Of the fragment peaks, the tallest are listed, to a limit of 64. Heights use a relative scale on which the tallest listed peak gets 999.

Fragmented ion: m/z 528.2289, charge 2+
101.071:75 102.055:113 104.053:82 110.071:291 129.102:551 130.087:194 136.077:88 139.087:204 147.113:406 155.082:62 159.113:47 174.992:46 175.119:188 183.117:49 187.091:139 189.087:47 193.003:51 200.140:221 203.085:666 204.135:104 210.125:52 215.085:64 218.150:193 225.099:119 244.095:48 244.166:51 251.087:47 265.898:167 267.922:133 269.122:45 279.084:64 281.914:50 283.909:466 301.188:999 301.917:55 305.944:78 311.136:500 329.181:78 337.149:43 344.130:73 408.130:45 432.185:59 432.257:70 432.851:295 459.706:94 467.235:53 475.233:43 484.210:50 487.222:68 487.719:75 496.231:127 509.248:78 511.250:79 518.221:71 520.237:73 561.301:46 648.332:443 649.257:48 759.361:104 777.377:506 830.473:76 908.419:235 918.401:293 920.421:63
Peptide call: M[Oxidation]MESEREK
Match probability: 98%
PTMs: oxidation on M1
Molecular formula: C40H70N12O17S2
Theoretical neutral mass: 1054.4423 Da
Error: +0.9 ppm
Intensity explained: 32%
Backbone bonds with an ion: 6 of 7
Neutral mass: 1054.443 Da
Order taken from the database: R6-E7
Labelled peaks: y1-H2O = 129.10, y6 = 777.38, y5 = 648.33, y1 = 147.11, y7 = 908.42, y1-NH3 = 130.09, p-CH4SO 2+ = 496.23, immonium E = 102.06, y6-H2O = 759.36, immonium M = 104.05, b3-CH4SO = 344.13, y3 = 432.26, b2-CH4SO = 215.09, b2 = 279.08, a2 = 251.09, y4 = 561.30, b3 = 408.13

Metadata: Experimental condition: organism: human gut metagenome; material: feces; clinical group: healthy. The protease here was trypsin. The fragmentation method was HCD, and the measurements were made on orbitrap.